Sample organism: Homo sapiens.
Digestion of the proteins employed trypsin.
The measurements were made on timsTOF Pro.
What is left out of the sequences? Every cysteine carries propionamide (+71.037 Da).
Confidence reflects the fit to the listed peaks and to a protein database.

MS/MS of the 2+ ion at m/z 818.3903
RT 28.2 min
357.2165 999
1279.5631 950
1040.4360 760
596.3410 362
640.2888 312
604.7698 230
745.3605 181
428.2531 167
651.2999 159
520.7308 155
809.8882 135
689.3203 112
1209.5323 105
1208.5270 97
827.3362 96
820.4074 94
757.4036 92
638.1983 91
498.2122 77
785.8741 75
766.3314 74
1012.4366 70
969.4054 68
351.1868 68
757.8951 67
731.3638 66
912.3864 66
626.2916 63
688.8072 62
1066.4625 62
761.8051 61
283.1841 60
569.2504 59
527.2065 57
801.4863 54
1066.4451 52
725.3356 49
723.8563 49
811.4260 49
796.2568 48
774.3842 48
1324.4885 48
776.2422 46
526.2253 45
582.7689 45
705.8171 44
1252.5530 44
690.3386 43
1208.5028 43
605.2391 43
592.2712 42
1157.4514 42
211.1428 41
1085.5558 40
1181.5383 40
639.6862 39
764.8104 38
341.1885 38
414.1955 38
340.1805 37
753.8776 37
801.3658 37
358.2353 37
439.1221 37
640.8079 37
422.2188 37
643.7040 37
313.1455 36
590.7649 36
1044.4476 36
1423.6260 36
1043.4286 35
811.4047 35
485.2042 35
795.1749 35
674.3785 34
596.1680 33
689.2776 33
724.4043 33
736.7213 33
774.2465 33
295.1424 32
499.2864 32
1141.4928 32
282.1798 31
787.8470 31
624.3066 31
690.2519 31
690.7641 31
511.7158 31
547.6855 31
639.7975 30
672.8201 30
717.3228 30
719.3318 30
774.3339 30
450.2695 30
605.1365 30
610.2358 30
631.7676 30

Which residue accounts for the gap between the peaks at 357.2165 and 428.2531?
The difference is 71.0366, which corresponds to alanine (A), residue mass 71.0371.

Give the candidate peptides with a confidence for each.
NVHYHCSGAPAAPLQ
Conf.: high, 99%

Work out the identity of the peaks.
m/z 211.1428: PL internal
m/z 282.1798: APL internal
m/z 340.1805: y3-NH3
m/z 357.2165: y3
m/z 428.2531: y4
m/z 450.2695: PAAPL internal
m/z 485.2042: b8 2+
m/z 499.2864: y5
m/z 511.7158: b9-H2O 2+
m/z 520.7308: b9 2+
m/z 569.2504: b10 2+
m/z 596.3410: y6
m/z 604.7698: b11 2+
m/z 631.7676: b12-NH3 2+
m/z 640.2888: b12 2+
m/z 651.2999: b5
m/z 688.8072: b13 2+
m/z 724.4043: y8
m/z 745.3605: b14 2+
m/z 809.8882: precursor-NH3 2+
m/z 811.4260: y9
m/z 912.3864: b7
m/z 969.4054: b8
m/z 1040.4360: b9
m/z 1208.5270: b11
m/z 1209.5323: b11 isotope
m/z 1279.5631: b12

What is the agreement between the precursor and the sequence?
The theoretical value, m/z 818.3885, yields a relative error of +2.3 ppm.